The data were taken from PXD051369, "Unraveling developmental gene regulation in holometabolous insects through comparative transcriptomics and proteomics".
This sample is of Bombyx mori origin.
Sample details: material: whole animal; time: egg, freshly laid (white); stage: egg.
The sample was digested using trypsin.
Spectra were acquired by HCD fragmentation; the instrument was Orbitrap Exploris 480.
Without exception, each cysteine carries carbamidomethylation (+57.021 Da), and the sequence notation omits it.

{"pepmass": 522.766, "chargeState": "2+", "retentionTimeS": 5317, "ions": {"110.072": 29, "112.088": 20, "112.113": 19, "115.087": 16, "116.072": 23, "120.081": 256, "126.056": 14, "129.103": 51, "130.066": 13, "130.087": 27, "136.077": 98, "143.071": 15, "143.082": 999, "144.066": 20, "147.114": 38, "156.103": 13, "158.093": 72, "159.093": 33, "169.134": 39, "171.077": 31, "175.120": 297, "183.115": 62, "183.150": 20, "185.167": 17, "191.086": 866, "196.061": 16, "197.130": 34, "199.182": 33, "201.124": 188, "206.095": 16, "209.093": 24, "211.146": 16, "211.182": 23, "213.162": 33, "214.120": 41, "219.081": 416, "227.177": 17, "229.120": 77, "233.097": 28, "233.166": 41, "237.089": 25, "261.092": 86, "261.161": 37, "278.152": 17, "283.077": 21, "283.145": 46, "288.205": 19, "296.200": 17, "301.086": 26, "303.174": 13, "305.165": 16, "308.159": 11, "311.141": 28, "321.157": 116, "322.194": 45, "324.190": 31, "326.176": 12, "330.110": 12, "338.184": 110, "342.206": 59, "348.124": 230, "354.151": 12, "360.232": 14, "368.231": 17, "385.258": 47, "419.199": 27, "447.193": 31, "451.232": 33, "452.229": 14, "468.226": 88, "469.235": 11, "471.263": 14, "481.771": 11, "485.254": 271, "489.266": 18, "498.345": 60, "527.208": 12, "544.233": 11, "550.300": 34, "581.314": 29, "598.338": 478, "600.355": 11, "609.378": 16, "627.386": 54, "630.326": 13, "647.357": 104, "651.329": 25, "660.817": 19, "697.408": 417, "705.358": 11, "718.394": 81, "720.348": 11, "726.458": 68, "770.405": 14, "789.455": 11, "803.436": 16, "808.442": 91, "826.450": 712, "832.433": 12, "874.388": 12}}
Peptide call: SMEVLFYR
Confidence in the match: 0.99
Molecular formula: C48H73N11O13S
Theoretical neutral mass: 1043.5110 Da
Bonds covered: 6 of 7
From protein: Proteasome subunit beta (A0A8R2ALR6)
Position in protein: 217-224
Protein's organism: Bombyx mori
Peak annotations:
y1: 175.120
y2: 338.184
y3: 485.254
y4: 598.338
y5: 697.408
y6: 826.450
b2: 219.081
b3: 348.124
b4: 447.193
y1-NH3: 158.093
y2-NH3: 321.157
y3-NH3: 468.226
y4-NH3: 581.314
y6-H2O: 808.442
b3-H2O: 330.110
a2: 191.086
a4: 419.199
internal-VL-CO: 185.167
internal-EV-CO: 201.124
internal-VL: 213.162
internal-EV: 229.120
internal-ME-CO: 233.097
internal-LF-CO: 233.166
internal-ME: 261.092
internal-LF: 261.161
internal-FY-CO: 283.145
internal-FY: 311.141
internal-EVL: 342.206
internal-VLF: 360.232
Imm-R-NH3: 112.088
Imm-F: 120.081
Imm-Y: 136.077